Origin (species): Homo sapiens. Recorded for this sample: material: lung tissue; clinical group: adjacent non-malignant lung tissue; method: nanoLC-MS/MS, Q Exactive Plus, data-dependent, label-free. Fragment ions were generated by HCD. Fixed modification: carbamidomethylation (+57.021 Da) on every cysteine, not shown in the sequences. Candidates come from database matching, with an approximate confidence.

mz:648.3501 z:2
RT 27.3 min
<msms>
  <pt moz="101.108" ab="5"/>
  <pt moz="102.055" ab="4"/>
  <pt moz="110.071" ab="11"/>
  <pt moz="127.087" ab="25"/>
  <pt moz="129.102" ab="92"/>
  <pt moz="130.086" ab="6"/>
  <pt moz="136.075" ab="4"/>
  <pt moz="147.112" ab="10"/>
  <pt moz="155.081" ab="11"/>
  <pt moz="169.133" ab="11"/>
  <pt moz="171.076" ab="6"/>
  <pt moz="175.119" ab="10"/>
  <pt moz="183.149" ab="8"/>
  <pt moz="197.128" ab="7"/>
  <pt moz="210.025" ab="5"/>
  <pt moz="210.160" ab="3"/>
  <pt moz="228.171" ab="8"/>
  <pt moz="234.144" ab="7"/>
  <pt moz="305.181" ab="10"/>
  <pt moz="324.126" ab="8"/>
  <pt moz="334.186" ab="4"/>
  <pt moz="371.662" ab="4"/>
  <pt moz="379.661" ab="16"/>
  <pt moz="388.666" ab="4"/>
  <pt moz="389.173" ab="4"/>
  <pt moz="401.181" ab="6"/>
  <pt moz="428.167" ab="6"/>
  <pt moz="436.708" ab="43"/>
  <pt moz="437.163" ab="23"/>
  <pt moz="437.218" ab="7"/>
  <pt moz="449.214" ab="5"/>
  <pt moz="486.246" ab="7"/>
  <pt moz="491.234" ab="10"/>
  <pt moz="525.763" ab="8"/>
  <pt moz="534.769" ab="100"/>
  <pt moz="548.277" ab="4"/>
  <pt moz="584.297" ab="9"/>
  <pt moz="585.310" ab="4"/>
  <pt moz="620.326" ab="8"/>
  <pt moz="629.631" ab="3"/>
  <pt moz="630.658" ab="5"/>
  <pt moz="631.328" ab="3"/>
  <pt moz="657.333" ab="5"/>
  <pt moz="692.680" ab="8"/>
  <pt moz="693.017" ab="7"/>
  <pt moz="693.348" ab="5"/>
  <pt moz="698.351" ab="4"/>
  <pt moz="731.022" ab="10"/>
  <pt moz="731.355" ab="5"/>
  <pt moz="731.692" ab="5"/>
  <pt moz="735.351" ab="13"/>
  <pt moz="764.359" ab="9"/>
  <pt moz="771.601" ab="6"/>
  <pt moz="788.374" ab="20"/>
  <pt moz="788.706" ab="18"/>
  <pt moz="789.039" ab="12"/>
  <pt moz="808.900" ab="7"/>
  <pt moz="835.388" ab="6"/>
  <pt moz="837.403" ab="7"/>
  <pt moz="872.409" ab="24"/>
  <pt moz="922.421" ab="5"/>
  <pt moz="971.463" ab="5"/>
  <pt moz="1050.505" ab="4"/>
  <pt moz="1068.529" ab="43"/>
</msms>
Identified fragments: 147.112 [y1]; 234.144 [y2]; 305.181 [y3]; 620.326 [y6]; 735.351 [y7]; 872.409 [y8]; 436.708 [y8++]; 486.246 [y9++]; 1068.529 [y10]; 534.769 [y10++]; 584.297 [y11++]; 228.171 [b2]; 129.102 [y1-H2O]; 130.086 [y1-NH3]; 525.763 [y10-H2O++]; 210.160 [b2-H2O]; 101.108 [a1]; 169.133 [internal VP-CO]; 197.128 [internal VP]; 334.186 [internal PVH]; 449.214 [internal PVHD]; 110.071 [immonium H]
Best match: KVPVHDVTDASK 99%
Monoisotopic mass: 1294.6881 Da
Precursor mass error: -1.9 ppm
From protein: Filamin-A (FLNA, P21333)
Location: 1439-1450
Residues whose order the peaks leave open: V7-D9